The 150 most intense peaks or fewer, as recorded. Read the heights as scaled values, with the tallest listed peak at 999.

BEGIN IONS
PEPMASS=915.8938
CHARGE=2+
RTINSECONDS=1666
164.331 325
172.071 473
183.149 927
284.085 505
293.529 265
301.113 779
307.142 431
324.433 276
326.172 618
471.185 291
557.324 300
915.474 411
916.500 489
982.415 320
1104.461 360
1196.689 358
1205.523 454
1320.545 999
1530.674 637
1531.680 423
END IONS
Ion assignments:
y2	307.142
y8	1104.461
y9	1205.523
y10	1320.545
y12	1530.674
b2	172.071
b3	301.113
b3-17	284.085
internal-PID	326.172
y12+i	1531.680
Rank 1: NGEPIDTYDNYEIC(+57.02)K
Posterior probability: 90%
PTMs: carbamidomethylation on C14
Neutral mass: 1829.773 Da
Residues whose order the peaks leave open: N1-G2, P4-I5, Y8-I13, C14-K15

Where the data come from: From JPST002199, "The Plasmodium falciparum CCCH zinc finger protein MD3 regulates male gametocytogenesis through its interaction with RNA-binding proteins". Conditions of this sample: organism: Plasmodium falciparum. Proteins were proteolysed with trypsin. Which fragmentation method? HCD.